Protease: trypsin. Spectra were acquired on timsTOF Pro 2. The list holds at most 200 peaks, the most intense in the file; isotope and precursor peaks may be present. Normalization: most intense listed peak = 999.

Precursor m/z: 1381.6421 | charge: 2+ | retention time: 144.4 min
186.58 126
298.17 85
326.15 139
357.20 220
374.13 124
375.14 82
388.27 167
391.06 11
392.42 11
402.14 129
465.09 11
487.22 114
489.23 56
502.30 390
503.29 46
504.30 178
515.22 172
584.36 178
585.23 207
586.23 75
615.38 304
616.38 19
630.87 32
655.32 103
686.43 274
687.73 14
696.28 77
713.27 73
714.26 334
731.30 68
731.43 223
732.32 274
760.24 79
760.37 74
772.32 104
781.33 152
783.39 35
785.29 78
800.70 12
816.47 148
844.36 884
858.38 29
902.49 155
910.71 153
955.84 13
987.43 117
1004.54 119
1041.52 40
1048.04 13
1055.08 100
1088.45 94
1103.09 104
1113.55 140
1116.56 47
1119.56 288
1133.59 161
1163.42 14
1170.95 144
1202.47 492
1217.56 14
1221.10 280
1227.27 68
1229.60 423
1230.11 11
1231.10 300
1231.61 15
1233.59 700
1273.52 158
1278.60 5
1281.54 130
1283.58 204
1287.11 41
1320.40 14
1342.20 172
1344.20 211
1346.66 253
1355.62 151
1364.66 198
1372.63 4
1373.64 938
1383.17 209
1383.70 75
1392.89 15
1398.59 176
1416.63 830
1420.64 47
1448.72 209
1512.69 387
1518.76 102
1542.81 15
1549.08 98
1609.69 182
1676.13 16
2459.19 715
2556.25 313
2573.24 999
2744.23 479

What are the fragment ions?
502.30 → y4
615.38 → y5
686.43 → y6
902.49 → y8
1233.59 → y11
1346.66 → y12
1229.60 → y22++
2573.24 → y23
1287.11 → y23++
402.14 → b3
515.22 → b4
731.30 → b6
844.36 → b7
1202.47 → b10
1416.63 → b12
1542.81 → y14-H2O
1221.10 → y22-NH3++
2556.25 → y23-NH3
1278.60 → y23-NH3++
713.27 → b6-H2O
1398.59 → b12-H2O
1512.69 → b13-NH3
374.13 → a3
487.22 → a4
1372.63 → precursor-H2O++
298.17 → int(PLS)

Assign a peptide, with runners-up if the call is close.
#1 [+42.0106]-M[+15.9949]DPLSELQDDLTLDDTSEALNQLK 99%

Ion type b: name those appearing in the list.
b3, b4, b6, b7, b10 and b12.

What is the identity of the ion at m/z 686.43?
m/z 686.43 = y6; the last 6 residues (ALNQLK), charge 1+.

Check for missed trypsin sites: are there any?
Zero missed sites.